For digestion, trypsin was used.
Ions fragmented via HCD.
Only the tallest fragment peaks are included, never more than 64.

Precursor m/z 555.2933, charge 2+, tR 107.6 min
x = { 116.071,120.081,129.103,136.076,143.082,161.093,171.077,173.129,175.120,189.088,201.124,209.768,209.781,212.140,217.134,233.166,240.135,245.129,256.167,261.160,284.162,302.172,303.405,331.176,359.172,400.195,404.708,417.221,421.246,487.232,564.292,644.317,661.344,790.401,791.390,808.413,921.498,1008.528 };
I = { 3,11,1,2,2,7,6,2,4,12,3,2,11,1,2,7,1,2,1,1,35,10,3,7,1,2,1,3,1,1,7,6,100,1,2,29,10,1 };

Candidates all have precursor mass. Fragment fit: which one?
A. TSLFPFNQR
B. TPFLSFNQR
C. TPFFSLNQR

TSLFPFNQR, listed as A. Matches among the b and y ions: 11 for A, 4 for B and 3 for C.

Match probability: 99%
Fragment ions:
- F immonium, 120.081
- a2, 161.093
- b2-H2O, 171.077
- internal-SL-CO, 173.129
- y1, 175.120
- b2, 189.088
- internal-SL, 201.124
- internal-FP-CO, 217.134
- internal-LF-CO, 233.166
- internal-FP, 245.129
- internal-LF, 261.160
- b3-H2O, 284.162
- b3, 302.172
- y5++, 331.176
- internal-PFN, 359.172
- y3-NH3, 400.195
- y6++, 404.708
- y3, 417.221
- internal-PFNQ, 487.232
- y4, 564.292
- y5-NH3, 644.317
- y5, 661.344
- y6-NH3, 791.390
- y6, 808.413
- y7, 921.498
- y8, 1008.528